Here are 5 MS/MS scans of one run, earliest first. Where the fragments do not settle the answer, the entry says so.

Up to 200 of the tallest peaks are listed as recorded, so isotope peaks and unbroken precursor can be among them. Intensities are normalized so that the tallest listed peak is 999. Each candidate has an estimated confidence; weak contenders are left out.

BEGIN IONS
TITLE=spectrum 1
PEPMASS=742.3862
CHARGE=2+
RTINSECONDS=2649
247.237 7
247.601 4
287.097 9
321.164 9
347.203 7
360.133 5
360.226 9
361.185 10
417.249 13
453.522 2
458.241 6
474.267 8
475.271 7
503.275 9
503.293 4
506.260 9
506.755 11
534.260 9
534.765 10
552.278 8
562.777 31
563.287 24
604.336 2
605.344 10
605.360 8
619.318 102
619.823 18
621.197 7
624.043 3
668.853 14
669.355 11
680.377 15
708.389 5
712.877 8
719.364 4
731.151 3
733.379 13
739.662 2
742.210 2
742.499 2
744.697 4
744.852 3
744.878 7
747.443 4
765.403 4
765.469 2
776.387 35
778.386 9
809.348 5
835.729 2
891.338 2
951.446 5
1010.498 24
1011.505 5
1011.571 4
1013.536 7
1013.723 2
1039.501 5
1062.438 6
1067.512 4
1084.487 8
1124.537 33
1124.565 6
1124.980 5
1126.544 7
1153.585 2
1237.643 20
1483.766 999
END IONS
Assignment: FVIGGPHGDTGLTGR (prob. 0.90)
Monoisotopic mass: 1482.7579 Da; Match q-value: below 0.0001; Species: Flavobacterium johnsoniae
Marked peaks:
mz,ion
360.226,b3+
417.249,b4+
474.267,b5+
503.293,y5+
534.260,y11++
534.765,y11++ iso1
562.777,y12++
604.336,y6+
619.318,y13++
619.823,y13++ iso1
668.853,y14++
669.355,y14++ iso1
708.389,b7+
719.364,y7+
733.379,p-H2O++
765.403,b8+
776.387,y8+
1010.498,y10+
1011.505,y10+ iso1
1067.512,y11+
1124.537,y12+
1237.643,y13+
1483.766,p+

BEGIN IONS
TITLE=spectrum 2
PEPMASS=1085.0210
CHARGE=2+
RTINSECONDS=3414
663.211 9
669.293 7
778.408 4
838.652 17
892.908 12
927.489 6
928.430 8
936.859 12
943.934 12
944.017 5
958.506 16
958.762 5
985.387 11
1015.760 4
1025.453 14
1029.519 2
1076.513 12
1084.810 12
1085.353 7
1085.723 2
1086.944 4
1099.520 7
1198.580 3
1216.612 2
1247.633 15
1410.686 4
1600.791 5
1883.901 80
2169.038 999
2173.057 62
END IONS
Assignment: WVPGEGGGDVWAPENTDKVR (prob. 0.60) or something unlisted (prob. 0.40)
Marked peaks:
mz,ion
958.506,y8+
1029.519,y9+
1076.513,p-NH3++
1198.580,y10-NH3+
1600.791,y15+
1883.901,y18+
2169.038,p+

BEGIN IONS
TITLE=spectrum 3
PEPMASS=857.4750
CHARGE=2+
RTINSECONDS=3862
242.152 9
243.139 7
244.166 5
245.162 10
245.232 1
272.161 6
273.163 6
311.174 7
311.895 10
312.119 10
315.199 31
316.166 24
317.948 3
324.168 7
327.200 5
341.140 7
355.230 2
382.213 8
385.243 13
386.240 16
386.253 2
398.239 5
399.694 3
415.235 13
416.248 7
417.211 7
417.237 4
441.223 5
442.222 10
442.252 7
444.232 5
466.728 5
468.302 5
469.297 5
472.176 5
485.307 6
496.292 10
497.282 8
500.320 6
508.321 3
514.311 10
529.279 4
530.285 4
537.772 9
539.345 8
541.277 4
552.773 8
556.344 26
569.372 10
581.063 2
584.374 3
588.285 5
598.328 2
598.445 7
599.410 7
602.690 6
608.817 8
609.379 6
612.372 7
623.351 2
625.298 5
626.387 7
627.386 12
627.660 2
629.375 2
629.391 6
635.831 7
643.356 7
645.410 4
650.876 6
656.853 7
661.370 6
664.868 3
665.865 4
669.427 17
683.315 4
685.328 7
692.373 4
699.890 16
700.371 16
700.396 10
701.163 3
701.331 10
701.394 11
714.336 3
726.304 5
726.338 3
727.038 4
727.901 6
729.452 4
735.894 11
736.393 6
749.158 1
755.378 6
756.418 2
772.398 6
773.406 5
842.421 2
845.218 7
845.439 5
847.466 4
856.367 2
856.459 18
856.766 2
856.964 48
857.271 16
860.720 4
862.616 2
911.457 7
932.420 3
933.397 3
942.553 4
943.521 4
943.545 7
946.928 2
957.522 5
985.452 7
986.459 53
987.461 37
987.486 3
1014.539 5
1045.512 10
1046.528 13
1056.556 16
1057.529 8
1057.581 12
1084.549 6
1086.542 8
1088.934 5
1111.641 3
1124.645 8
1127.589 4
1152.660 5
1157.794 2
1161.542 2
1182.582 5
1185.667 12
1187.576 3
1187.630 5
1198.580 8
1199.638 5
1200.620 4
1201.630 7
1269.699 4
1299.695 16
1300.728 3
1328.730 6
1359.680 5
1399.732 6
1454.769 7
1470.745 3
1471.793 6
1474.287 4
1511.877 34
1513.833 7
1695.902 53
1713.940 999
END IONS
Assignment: AMLVNKDC(cam)IIGLAAPK (prob. 0.99)
Monoisotopic mass: 1712.9317 Da; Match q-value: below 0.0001; Species: Flavobacterium johnsoniae
Marked peaks:
mz,ion
244.166,y2+
315.199,y3+
316.166,b3+
386.240,y4+
415.235,b4+
466.728,b8++
529.279,b5+
556.344,y6+
664.868,b12++
669.427,y7+
699.890,y13++
700.371,b13++
700.396,y13++ iso1
735.894,b14++
736.393,b14++ iso1
755.378,b7-NH3+
756.418,y14++
772.398,b7+
773.406,b7+ iso1
932.420,b8+
942.553,y9+
1045.512,b9+
1057.581,y10+
1185.667,y11+
1198.580,b11-NH3+
1299.695,y12+
1399.732,b13+
1511.877,y14+
1713.940,p+

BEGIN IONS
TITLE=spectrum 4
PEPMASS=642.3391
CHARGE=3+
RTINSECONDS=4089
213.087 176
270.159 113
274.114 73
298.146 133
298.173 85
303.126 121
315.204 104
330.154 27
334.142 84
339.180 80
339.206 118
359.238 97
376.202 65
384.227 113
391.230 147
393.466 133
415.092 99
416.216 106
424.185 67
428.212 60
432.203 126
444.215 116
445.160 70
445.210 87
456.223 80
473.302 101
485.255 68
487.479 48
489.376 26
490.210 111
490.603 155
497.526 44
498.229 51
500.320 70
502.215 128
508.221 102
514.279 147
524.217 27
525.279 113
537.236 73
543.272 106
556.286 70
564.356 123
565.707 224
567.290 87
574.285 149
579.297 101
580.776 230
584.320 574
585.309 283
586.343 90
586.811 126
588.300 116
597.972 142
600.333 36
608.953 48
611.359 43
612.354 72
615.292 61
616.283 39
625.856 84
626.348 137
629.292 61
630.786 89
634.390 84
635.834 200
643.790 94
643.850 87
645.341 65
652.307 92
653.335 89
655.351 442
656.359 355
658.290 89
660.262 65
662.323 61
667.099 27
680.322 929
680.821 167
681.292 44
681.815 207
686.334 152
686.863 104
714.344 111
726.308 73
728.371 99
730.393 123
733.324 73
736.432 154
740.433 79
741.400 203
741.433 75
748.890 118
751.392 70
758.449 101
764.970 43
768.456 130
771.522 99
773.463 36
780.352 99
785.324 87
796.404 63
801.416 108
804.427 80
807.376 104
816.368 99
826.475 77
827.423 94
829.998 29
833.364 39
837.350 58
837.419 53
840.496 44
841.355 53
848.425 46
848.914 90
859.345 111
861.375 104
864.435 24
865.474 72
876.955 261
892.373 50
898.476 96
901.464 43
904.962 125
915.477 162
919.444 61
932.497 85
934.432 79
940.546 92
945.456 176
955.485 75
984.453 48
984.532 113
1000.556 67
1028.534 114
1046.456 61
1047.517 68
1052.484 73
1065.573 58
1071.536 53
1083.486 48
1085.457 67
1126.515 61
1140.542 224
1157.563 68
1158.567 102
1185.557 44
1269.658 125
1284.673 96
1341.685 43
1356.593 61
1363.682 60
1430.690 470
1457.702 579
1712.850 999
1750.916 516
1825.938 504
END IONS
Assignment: VLSENIKDEELAVFYR (prob. 0.99)
Monoisotopic mass: 1923.9942 Da; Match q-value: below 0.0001; Species: Flavobacterium johnsoniae
Marked peaks:
mz,ion
384.227,b7-NH3++
485.255,y3+
502.215,internal-KDEE
543.272,b5+
567.290,y4-NH3+
579.297,b10++
584.320,y4+
635.834,b11++
655.351,y5+
656.359,y5+ iso1
748.890,y12++
768.456,y6+
848.425,y14-NH3++
904.962,y15-NH3++
1028.534,b9+
1140.542,b10-NH3+
1157.563,b10+
1269.658,y10+
1341.685,b12+
1712.850,y14+
1750.916,b15+
1825.938,y15+

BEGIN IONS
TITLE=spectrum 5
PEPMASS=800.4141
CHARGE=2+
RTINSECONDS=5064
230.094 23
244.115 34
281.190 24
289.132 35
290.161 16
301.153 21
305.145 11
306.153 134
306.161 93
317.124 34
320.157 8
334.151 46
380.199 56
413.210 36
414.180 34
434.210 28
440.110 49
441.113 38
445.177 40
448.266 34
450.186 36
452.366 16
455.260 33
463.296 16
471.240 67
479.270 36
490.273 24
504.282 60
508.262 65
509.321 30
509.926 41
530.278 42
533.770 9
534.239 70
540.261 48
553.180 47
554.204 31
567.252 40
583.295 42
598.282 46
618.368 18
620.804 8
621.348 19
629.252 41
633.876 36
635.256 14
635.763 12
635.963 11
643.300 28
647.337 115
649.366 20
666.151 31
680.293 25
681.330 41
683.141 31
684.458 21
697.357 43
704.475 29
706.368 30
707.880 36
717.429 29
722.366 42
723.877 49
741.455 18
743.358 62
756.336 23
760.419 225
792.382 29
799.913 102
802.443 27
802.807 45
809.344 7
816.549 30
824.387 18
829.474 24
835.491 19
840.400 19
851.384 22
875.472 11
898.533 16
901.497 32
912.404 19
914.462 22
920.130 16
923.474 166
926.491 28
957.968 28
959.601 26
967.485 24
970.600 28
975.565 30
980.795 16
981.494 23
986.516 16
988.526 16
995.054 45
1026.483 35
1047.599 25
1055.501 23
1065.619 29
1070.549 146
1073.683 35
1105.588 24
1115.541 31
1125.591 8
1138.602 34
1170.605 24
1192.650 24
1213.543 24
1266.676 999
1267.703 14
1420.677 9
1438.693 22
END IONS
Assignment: WFPVFYILTEER (prob. 0.90)
Monoisotopic mass: 1598.8133 Da; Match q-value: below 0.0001; Species: Flavobacterium johnsoniae
Marked peaks:
mz,ion
306.161,a2+
334.151,b2+
530.278,b4+
647.337,y5+
760.419,y6+
840.400,b6+
923.474,y7+
1070.549,y8+
1266.676,y10+

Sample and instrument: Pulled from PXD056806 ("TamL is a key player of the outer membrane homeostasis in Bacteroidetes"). The sample material stems from Flavobacterium johnsoniae. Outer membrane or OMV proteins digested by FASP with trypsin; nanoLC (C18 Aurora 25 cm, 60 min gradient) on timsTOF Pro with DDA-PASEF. The digest was prepared with trypsin. Spectra from timsTOF Pro.